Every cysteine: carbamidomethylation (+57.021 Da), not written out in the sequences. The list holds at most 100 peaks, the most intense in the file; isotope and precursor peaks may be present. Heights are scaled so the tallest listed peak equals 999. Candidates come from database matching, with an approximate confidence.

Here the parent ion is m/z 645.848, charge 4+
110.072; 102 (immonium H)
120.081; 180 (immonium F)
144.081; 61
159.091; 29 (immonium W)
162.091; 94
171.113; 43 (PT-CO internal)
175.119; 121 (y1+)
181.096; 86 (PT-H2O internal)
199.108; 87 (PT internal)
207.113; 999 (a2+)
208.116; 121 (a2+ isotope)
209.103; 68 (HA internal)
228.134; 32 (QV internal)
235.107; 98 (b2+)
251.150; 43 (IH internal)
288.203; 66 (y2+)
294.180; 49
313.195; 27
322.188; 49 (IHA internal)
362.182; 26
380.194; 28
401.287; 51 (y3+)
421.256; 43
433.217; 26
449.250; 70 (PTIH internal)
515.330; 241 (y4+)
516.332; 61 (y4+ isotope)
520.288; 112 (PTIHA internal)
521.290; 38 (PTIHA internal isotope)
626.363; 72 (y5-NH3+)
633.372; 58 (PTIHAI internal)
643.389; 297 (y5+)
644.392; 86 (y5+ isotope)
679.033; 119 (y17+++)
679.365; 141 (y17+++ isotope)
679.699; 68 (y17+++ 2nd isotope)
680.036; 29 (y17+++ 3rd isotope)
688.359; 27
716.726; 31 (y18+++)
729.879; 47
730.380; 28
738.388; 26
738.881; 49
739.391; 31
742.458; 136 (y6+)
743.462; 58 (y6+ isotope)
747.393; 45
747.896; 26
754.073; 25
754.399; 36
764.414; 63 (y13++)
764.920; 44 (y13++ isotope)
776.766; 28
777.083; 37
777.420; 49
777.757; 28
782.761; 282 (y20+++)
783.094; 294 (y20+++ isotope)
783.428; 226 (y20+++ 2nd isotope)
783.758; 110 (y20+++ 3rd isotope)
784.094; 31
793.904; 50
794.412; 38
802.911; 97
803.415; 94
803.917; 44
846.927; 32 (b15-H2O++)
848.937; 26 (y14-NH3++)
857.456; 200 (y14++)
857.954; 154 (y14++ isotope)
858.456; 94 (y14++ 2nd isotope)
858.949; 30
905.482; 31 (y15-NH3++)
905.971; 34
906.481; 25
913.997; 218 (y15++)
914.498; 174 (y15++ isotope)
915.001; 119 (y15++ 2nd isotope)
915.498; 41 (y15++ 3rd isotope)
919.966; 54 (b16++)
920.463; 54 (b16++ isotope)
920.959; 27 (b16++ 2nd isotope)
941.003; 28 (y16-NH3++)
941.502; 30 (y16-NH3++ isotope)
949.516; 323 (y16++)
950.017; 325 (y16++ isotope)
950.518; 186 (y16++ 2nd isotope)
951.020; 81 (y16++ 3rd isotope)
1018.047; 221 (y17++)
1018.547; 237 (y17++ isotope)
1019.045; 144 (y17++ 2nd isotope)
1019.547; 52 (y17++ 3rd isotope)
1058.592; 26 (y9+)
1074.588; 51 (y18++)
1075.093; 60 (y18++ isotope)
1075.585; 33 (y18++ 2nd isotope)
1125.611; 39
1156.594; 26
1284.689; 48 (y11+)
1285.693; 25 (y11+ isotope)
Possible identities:
* SFPTIHAIWSRPESTQVQNILR | 99%
PTMs: none
Elemental formula: C116H182N34O33
Bonds covered: 15 of 21
Species: Homo sapiens
Precursor neutral mass: 2579.363 Da

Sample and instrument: Taxonomy: Homo sapiens. Fragmentation technique: HCD.